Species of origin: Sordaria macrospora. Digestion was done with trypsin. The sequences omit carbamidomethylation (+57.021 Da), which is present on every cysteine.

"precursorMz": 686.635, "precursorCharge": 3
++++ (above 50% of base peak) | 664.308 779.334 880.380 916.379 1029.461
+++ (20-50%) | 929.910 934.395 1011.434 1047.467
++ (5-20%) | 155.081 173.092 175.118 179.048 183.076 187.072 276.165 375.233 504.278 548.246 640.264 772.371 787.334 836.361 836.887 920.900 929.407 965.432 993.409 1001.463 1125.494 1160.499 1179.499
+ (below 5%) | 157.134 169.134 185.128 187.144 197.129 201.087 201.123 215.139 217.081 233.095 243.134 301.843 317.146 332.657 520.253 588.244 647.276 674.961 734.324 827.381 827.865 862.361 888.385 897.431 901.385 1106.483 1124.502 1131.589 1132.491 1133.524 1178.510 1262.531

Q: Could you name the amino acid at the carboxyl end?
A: Residue: arginine (R).

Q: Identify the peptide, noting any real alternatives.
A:
  EAGEDRFELMTDCEVTR (confident, 99%)

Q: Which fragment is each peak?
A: 175.118 (y1) | 276.165 (y2) | 375.233 (y3) | 504.278 (y4) | 664.308 (y5) | 332.657 (y5++) | 779.334 (y6) | 880.380 (y7) | 1124.502 (y9) | 929.407 (y15++) | 201.087 (b2) | 934.395 (b8) | 1047.467 (b9) | 1178.510 (b10) | 647.276 (y5-NH3) | 862.361 (y7-H2O) | 993.409 (y8-H2O) | 1106.483 (y9-H2O) | 827.865 (y13-NH3++) | 920.900 (y15-NH3++) | 183.076 (b2-H2O) | 640.264 (b6-H2O) | 787.334 (b7-H2O) | 916.379 (b8-H2O) | 1029.461 (b9-H2O) | 1160.499 (b10-H2O) | 1262.531 (b11-NH3) | 173.092 (a2) | 187.072 (internal-GE) | 201.123 (internal-VT) | 215.139 (internal-EL-CO) | 217.081 (internal-TD) | 233.095 (internal-MT) | 243.134 (internal-EL) | 548.246 (internal-EDRF)

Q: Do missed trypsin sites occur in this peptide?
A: After R6; 1 in total.

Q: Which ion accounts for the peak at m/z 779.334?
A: m/z 779.334 represents y6, namely the last 6 residues (DCEVTR), charge 1+.